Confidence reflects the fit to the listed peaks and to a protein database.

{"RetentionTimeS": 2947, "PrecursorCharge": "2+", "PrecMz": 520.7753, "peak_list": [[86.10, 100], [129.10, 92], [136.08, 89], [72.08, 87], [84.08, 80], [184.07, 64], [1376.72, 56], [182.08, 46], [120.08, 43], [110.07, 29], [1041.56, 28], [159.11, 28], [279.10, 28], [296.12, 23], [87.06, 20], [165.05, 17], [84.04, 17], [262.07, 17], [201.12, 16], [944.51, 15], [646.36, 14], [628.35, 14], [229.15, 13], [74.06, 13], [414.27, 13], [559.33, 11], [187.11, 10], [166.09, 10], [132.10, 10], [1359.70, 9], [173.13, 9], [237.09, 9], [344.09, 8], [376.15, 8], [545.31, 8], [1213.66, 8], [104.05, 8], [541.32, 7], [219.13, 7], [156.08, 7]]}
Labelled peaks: 182.08: y1 +Y, 296.12: y2 +N, 187.11: b2 +SV, 414.27: b4 +KV, 545.31: b5 +M, 646.36: b6 +T, 279.10: y2-NH3, 628.35: b6-H2O, 159.11: a2, 72.08: imm. V, 74.06: imm. T, 84.08: imm. K-NH3, 87.06: imm. N, 104.05: imm. M, 136.08: imm. Y
Likeliest peptide: SVKVMTVNY
ID confidence: firm
Lower-ranked matches: nothing close
Modified residues: none; Chemical formula: C46H77N11O14S; Calculated mass: 1039.5372 Da; Precursor error: -1.1 ppm; Cleavages seen: 6 of 8; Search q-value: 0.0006; Order not shown by the fragments: S1-V2, K3-V4

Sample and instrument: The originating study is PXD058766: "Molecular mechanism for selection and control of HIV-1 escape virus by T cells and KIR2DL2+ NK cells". The study's record names Homo sapiens and Human immunodeficiency virus 1. Sample conditions: strain: CD4.221-C*12:02; material: B lymphoblastoid cells; treatment: HIV-1 NL4-3 PolV472A infection; genotype: virus Pol V472A mutant; time: 3 days post infection; extract: HLA class I peptides (W6/32 immunoprecipitation); fraction: even fraction pool. Enzyme: none (no digestion step). Acquisition was done on Q Exactive HF.